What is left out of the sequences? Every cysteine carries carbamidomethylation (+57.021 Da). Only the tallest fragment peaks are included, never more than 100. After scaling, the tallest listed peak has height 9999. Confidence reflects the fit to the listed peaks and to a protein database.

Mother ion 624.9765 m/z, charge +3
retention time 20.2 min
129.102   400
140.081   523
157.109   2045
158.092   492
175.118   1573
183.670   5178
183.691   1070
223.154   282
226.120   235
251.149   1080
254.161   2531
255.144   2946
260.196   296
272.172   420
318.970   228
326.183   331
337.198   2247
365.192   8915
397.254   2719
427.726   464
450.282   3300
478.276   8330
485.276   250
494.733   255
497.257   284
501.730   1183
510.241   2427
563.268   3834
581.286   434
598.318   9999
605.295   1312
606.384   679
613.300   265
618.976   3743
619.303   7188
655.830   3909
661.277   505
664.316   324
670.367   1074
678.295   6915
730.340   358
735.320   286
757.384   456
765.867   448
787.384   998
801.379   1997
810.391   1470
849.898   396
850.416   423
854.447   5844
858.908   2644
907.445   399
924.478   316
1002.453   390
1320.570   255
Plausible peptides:
  RPGHDDGQRPSGGAAAAPR [very high]
Molecular formula: C75H121N31O26
Error: -1.2 ppm
Bonds covered: 13 of 18
Protein's organism: Homo sapiens
Neutral mass: 1871.908 Da
Residues the ladder does not order: G3-D5, Q8-R9, G12-A14
Labelled peaks: 175.118 [y1]; 272.172 [y2]; 485.276 [y5]; 670.367 [y8]; 757.384 [y9]; 854.447 [y10]; 427.726 [y10^2+]; 598.318 [y13^2+]; 655.830 [y14^2+]; 810.391 [y17^2+]; 858.908 [y18^2+]; 254.161 [b2]; 563.268 [b5]; 678.295 [b6]; 735.320 [b7]; 510.241 [b9^2+]; 730.340 [b15^2+]; 765.867 [b16^2+]; 801.379 [b17^2+]; 849.898 [b18^2+]; 157.109 [y1-H2O]; 158.092 [y1-NH3]; 255.144 [y2-NH3]; 326.183 [y3-NH3]; 497.257 [y11-NH3^2+]; 661.277 [b6-NH3]; 1002.453 [b9-NH3]; 501.730 [b9-NH3^2+]; 618.976 [precursor-H2O^3+]; 619.303 [precursor-NH3^3+]

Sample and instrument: Species: Homo sapiens. Conditions of this sample: material: high-grade serous ovarian tumour tissue; clinical group: high-grade serous ovarian cancer. The protease here was trypsin. Fragmented using HCD.